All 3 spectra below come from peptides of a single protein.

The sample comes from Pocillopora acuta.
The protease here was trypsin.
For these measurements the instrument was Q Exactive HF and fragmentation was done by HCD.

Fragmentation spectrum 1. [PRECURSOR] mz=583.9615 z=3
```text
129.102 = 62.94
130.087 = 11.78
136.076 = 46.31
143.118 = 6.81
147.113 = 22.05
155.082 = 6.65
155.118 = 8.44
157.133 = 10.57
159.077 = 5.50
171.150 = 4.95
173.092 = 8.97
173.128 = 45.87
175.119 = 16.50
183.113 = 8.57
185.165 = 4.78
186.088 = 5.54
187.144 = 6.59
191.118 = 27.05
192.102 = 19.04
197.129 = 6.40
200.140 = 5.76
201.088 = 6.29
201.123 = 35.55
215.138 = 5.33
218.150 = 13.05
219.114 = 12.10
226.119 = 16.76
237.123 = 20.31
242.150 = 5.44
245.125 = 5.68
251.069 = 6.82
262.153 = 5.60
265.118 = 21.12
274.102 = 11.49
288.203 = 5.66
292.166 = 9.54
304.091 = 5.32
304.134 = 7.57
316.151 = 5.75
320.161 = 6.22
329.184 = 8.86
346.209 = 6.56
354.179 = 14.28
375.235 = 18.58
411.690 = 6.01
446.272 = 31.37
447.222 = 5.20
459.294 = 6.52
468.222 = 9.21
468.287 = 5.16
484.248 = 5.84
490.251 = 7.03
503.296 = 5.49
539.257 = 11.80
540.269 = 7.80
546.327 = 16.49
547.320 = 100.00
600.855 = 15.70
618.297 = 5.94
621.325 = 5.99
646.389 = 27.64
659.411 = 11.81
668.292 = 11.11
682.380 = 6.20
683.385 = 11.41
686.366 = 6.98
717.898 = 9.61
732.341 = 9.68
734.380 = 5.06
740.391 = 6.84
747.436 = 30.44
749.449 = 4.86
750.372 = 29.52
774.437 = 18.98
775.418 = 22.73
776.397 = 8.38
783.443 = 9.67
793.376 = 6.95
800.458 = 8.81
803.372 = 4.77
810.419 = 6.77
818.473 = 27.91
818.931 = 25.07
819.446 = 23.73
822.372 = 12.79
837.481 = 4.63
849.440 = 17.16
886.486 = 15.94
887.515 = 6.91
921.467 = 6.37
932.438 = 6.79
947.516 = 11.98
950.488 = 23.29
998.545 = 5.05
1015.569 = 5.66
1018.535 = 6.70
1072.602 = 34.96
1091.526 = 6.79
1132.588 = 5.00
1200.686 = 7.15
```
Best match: YTPQQNAEATVTALSR
Assignment confidence: confident, 99%
Matched peaks: 136.076 is imm(Y), 175.119 is y(1), 237.123 is a(2), 245.125 is y(2)-NH3, 262.153 is y(2), 265.118 is b(2), 354.179 is int(PQQ), 375.235 is y(3), 446.272 is y(4), 468.222 is int(PQQN), 539.257 is int(PQQNA), 547.320 is y(5), 646.389 is y(6), 734.380 is y(14)-H2O^2, 747.436 is y(7), 800.458 is y(8)-H2O, 803.372 is b(7), 818.473 is y(8), 947.516 is y(9), 1132.588 is y(11)
Further peaks fit a co-eluting peptide: LSDAYKGQLDLSLQAK [z=3] - 147.113 is y(1), 201.123 is b(2), 218.150 is y(2), 316.151 is b(3), 346.209 is y(3), 459.294 is y(4), 546.327 is y(5), 659.411 is y(6), 774.437 is y(7), 887.515 is y(8), 1072.602 is y(10)

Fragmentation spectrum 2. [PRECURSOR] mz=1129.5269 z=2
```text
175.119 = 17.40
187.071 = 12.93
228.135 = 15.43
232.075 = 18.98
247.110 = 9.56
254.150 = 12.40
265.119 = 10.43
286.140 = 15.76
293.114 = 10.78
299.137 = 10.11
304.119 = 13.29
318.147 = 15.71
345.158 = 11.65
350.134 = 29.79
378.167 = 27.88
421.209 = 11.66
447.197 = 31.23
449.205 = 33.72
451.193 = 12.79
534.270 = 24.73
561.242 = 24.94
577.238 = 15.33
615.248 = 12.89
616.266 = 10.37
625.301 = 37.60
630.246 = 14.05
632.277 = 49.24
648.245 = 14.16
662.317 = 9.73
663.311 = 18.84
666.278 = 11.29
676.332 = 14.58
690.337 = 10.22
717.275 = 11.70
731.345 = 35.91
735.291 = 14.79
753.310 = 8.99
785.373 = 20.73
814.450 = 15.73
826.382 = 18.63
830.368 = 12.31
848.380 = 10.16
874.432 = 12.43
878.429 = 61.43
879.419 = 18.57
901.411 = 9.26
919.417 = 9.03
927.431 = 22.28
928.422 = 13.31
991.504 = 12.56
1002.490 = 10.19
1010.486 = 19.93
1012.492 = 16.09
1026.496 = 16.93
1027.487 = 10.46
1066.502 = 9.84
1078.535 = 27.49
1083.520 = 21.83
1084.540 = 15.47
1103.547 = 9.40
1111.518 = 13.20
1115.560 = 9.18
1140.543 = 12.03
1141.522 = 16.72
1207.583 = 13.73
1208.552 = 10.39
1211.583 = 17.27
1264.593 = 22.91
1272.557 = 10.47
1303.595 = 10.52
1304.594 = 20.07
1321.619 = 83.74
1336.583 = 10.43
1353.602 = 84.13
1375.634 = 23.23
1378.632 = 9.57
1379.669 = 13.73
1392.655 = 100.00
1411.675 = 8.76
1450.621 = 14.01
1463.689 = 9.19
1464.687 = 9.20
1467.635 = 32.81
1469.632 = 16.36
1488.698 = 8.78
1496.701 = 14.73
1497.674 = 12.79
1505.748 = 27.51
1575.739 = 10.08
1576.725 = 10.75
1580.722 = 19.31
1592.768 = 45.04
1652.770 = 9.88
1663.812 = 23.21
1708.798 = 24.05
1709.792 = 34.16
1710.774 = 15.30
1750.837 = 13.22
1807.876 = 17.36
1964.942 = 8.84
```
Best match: GEYTGSASIAGGESLFVANHQY
Assignment confidence: confident, 99%
Matched peaks: 187.071 is b(2), 247.110 is int(YT-H2O), 265.119 is int(YT), 293.114 is y(2)-NH3, 350.134 is b(3), 447.197 is y(3), 561.242 is y(4), 615.248 is y(5)-NH3, 632.277 is y(5), 666.278 is b(7), 731.345 is y(6), 735.291 is b(8)-H2O, 753.310 is b(8), 848.380 is b(9)-H2O, 878.429 is y(7), 919.417 is b(10)-H2O, 991.504 is y(8), 1027.487 is y(20)-H2O^2, 1078.535 is y(9), 1207.583 is y(10), 1264.593 is y(11), 1303.595 is y(12)-H2O, 1304.594 is y(12)-NH3, 1321.619 is y(12), 1375.634 is y(13)-NH3, 1392.655 is y(13), 1488.698 is y(14)-NH3, 1505.748 is y(14), 1575.739 is y(15)-NH3, 1592.768 is y(15), 1663.812 is y(16), 1750.837 is y(17), 1807.876 is y(18)

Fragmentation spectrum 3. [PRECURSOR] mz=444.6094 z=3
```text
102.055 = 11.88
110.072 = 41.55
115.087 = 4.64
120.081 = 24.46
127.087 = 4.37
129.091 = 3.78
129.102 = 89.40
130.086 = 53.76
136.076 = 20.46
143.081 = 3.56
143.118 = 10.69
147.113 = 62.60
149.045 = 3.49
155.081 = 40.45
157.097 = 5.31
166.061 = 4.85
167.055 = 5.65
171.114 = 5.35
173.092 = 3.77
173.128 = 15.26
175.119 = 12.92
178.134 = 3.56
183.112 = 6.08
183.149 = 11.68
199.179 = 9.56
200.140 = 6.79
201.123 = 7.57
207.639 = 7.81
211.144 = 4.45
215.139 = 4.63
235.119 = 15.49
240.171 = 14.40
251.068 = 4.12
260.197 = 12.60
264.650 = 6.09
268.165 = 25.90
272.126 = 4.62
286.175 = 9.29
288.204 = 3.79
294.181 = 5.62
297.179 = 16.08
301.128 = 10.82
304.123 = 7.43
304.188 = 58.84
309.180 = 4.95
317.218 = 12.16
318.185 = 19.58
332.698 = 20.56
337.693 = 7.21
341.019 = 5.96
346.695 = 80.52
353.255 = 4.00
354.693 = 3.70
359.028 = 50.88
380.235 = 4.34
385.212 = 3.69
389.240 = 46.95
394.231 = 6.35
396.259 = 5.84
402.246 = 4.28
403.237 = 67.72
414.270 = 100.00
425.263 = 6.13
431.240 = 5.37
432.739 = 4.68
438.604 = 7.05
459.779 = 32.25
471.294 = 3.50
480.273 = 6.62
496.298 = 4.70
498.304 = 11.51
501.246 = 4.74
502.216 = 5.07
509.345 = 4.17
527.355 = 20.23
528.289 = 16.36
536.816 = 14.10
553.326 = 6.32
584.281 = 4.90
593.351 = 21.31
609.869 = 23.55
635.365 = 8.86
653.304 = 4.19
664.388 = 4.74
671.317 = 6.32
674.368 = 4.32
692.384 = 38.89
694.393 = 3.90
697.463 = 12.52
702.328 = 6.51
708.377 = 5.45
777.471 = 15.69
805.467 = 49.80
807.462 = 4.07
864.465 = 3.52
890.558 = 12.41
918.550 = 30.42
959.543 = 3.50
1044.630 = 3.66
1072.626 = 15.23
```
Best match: ILRDHGIIPGIK
Assignment confidence: confident, 99%
Matched peaks: 110.072 is imm(H), 127.087 is int(PG-CO), 129.102 is y(1)-H2O, 130.086 is y(1)-NH3, 143.118 is int(GI-CO), 147.113 is y(1), 155.081 is int(PG), 171.114 is int(GI), 183.149 is int(IP-CO), 199.179 is a(2), 207.639 is y(4)^2, 211.144 is int(IP), 260.197 is y(2), 268.165 is int(IPG), 309.180 is b(5)-H2O^2, 317.218 is y(3), 318.185 is b(5)^2, 337.693 is b(6)-H2O^2, 346.695 is b(6)^2, 394.231 is b(7)-H2O^2, 396.259 is y(4)-H2O, 403.237 is b(7)^2, 414.270 is y(4), 438.604 is p-H2O^3, 459.779 is b(8)^2, 498.304 is b(4), 527.355 is y(5), 536.816 is b(10)^2, 553.326 is y(10)^2, 609.869 is y(11)^2, 635.365 is b(5), 664.388 is a(6), 674.368 is b(6)-H2O, 692.384 is b(6), 697.463 is y(7), 777.471 is a(7), 805.467 is b(7), 890.558 is a(8), 918.550 is b(8), 1044.630 is a(10), 1072.626 is b(10)

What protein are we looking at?
Fructose-bisphosphate aldolase (pdam_00014194, A0A3M6V532, Pocillopora damicornis).

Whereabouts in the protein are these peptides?
ILRDHGIIPGIK (94-105), YTPQQNAEATVTALSR (241-256), GEYTGSASIAGGESLFVANHQY (338-359).

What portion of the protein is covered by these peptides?
covered=50; length=359 residues; coverage=14%